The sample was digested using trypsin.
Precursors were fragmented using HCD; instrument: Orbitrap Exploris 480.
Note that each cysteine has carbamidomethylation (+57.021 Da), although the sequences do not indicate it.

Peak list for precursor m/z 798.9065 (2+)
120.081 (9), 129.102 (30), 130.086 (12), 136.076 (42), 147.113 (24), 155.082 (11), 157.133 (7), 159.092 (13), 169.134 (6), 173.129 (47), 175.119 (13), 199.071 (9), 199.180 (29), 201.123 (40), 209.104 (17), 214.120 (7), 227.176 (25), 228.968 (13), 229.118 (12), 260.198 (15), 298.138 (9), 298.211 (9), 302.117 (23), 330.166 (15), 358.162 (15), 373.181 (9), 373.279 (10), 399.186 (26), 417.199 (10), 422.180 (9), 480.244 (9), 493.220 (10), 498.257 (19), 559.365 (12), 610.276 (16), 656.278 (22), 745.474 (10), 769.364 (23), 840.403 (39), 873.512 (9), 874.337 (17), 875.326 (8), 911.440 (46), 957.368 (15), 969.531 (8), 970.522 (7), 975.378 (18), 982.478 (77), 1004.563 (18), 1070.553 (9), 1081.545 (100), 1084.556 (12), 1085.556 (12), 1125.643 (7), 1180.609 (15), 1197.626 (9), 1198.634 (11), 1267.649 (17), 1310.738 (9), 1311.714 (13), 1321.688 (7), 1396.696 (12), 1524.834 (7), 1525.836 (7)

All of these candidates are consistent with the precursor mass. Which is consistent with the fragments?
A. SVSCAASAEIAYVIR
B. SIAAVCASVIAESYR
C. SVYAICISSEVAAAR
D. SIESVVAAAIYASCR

D = SIESVVAAAIYASCR. Matches (b and y ions) = 1 for A, 4 for B, 1 for C and 15 for D.

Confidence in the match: 99%
Ion assignments: [(1081.545, "y10"), (982.478, "y9"), (173.129, "a2"), (911.440, "y8"), (136.076, "immonium Y"), (201.123, "b2"), (840.403, "y7"), (399.186, "b4-H2O"), (769.364, "y6"), (656.278, "y5"), (498.257, "b5-H2O"), (1267.649, "y12"), (1180.609, "y11"), (330.166, "b3"), (175.119, "y1"), (1396.696, "y13"), (493.220, "y4"), (417.199, "b4"), (422.180, "y3"), (214.120, "AAA internal")]